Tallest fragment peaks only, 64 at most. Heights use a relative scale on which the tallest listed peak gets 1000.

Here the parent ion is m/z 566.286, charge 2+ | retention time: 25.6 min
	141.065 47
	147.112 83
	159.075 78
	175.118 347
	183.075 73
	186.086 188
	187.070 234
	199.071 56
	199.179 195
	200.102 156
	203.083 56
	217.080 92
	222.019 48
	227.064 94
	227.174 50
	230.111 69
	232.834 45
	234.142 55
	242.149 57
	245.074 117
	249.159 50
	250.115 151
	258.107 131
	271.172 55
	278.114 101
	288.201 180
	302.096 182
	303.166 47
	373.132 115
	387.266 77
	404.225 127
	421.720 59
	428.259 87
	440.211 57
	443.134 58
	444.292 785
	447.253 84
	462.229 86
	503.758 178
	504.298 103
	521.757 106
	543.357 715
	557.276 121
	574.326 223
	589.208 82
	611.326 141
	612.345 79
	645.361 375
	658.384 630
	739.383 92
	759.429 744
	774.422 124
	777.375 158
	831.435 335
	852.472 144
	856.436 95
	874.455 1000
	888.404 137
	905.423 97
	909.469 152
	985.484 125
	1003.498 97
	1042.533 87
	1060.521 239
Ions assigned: 159.075 internal GE-CO | 175.118 y(1)+ | 187.070 internal GE | 199.071 internal DT-H2O | 217.080 internal DT | 227.064 internal ED-H2O | 230.111 a(3)+ | 245.074 internal ED | 258.107 b(3)+ | 271.172 y(2)-NH3+ | 288.201 y(2)+ | 302.096 internal GED | 373.132 b(4)+ | 387.266 y(3)+ | 444.292 y(4)+ | 521.757 y(10)-H2O++ | 543.357 y(5)+ | 557.276 p-H2O++ | 589.208 b(6)+ | 658.384 y(6)+ | 759.429 y(7)+ | 856.436 y(8)-H2O+ | 874.455 y(8)+ | 985.484 y(9)-H2O+ | 1003.498 y(9)+ | 1060.521 y(10)+
Proposed peptide: AGEDTDVGVIR (0.99)
Modified residues: none
Explained intensity: 60%
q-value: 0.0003
Protein: Putative transcription elongation factor SPT5 homolog 1 (At4g08350, Q9STN3)
Residues: 947-957
Species: Arabidopsis thaliana
Observed mass: 1130.557 Da

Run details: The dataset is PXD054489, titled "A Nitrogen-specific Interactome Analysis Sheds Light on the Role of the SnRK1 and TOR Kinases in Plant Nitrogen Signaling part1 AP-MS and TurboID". The specimen is from Arabidopsis thaliana. Conditions of this sample: strain: PSB-D cell culture; material: cell suspension culture cells. Protease used: trypsin. The measurements were made on Q Exactive.